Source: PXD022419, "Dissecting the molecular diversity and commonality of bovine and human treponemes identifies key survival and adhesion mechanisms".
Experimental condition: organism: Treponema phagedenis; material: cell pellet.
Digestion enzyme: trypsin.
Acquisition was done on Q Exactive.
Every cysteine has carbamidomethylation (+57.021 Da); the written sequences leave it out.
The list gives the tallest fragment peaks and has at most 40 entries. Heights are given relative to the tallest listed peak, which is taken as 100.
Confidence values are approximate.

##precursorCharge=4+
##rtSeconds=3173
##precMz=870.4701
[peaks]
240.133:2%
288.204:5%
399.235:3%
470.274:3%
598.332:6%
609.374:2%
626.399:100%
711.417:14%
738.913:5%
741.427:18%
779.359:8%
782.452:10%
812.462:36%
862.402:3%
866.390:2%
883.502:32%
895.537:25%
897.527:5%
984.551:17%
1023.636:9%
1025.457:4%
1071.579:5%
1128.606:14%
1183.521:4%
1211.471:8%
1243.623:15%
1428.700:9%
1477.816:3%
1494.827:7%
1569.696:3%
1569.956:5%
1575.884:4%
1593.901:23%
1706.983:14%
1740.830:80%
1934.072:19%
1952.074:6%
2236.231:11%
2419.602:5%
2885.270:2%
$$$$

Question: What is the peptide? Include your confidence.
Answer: KAQAAQIALKPDTGTVLSGTVNADGSTAADPIQLR 0.99

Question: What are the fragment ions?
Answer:
- 288.20: y2
- 399.24: b4
- 470.27: b5
- 598.33: b6
- 609.37: y5-NH3
- 626.40: y5
- 711.42: b7
- 738.91: b15-H2O 2+
- 741.43: y6
- 782.45: b8
- 812.46: y7
- 883.50: y8
- 895.54: b9
- 984.55: y9
- 1023.64: b10
- 1071.58: y10
- 1128.61: y11
- 1243.62: y12
- 1428.70: y14
- 1477.82: b15-NH3
- 1494.83: b15
- 1575.88: b16-H2O
- 1593.90: b16
- 1706.98: b17
- 1934.07: b20-H2O
- 1952.07: b20
- 2236.23: b23

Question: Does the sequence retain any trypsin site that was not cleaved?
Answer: Yes, 1: after K1.

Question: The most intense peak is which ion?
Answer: The ion y5 accounts for m/z 626.399: the last 5 residues (PIQLR), charge 1+.